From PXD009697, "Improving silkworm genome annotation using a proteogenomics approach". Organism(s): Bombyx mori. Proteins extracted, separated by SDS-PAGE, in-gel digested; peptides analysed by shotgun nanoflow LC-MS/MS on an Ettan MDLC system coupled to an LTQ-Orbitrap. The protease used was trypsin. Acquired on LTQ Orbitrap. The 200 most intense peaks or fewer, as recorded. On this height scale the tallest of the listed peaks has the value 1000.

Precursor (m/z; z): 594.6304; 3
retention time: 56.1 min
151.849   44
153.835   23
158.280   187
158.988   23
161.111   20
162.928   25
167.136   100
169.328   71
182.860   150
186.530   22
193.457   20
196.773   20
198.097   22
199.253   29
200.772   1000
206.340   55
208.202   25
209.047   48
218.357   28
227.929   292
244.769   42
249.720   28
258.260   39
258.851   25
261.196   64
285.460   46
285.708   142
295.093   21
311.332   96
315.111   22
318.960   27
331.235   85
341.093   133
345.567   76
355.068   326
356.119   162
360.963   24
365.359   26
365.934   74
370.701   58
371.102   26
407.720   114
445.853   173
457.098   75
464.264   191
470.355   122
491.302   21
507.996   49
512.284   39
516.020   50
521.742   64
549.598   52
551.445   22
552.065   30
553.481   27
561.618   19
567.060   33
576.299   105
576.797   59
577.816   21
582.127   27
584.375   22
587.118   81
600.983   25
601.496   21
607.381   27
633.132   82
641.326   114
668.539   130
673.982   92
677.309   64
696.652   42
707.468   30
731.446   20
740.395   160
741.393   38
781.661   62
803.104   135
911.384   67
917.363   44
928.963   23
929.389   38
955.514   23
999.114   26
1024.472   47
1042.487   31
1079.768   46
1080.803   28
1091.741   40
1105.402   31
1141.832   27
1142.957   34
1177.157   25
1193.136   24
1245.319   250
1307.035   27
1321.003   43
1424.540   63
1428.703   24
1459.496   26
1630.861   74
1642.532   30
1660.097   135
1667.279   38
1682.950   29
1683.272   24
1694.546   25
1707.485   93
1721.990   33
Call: ELSHAFN(+0.98)EIVQ(+0.98)FFAK - 30%
Peaks accounted for: y(6)++ 370.701, y(4) 512.284, b(9)++ 521.742, y(5) 641.326, y(6) 740.395, y(6) isotope 741.393, b(8)-H2O 911.384, b(8) 929.389, b(9)-H2O 1024.472, b(9) 1042.487